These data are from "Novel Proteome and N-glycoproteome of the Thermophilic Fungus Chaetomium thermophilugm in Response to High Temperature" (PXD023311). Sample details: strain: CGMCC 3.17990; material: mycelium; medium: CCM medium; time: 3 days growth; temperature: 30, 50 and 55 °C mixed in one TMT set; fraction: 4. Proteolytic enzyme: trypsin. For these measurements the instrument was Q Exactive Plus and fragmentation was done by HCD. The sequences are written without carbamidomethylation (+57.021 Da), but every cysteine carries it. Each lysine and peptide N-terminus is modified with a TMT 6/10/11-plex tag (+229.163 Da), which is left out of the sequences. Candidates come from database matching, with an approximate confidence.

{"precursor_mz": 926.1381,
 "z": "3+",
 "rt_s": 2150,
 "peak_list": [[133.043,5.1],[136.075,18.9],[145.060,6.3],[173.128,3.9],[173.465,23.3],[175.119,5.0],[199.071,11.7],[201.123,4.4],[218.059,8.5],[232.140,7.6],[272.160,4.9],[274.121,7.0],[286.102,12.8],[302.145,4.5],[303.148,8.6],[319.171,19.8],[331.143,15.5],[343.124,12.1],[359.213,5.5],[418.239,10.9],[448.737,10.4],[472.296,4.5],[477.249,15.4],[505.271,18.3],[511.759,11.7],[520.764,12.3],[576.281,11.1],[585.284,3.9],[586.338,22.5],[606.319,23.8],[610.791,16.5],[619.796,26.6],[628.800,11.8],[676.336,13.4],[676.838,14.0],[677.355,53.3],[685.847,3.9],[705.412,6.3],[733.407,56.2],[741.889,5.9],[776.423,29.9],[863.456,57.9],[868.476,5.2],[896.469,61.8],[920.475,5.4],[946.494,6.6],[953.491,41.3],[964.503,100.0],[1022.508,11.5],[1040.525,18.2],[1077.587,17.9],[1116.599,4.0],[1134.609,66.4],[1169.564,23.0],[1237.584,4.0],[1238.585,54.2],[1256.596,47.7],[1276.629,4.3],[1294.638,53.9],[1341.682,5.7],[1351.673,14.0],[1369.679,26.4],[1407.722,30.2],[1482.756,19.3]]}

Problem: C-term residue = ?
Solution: R, arginine.

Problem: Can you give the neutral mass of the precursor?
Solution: With 1.00728 as the proton mass, (m/z − 1.00728) × 3 = 2775.392 Da.

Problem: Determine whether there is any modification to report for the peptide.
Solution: No modification to report.

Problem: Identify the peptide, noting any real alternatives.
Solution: ELNFYGSESILCGITSVATSVSGR [0.99]

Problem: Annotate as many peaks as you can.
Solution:
175.119  y1
232.140  y2
319.171  y3
418.239  y4
505.271  y5
606.319  y6
677.355  y7
776.423  y8
863.456  y9
964.503  y10
1077.587  y11
1134.609  y12
1294.638  y13
1407.722  y14
1022.508  y20++
359.213  b1
472.296  b2
586.338  b3
733.407  b4
896.469  b5
953.491  b6
1040.525  b7
1169.564  b8
1256.596  b9
1369.679  b10
1482.756  b11
302.145  y3-NH3
946.494  y10-H2O
1116.599  y12-H2O
1276.629  y13-H2O
1238.585  b9-H2O
1351.673  b10-H2O
705.412  a4
868.476  a5
1341.682  a10
145.060  int GS
173.128  int SI-CO
201.123  int SI
218.059  int CG
272.160  int GIT
274.121  int LC
331.143  int LCG
133.043  imm C(cam)
136.075  imm Y

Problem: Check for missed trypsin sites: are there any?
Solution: Missed cleavages: none.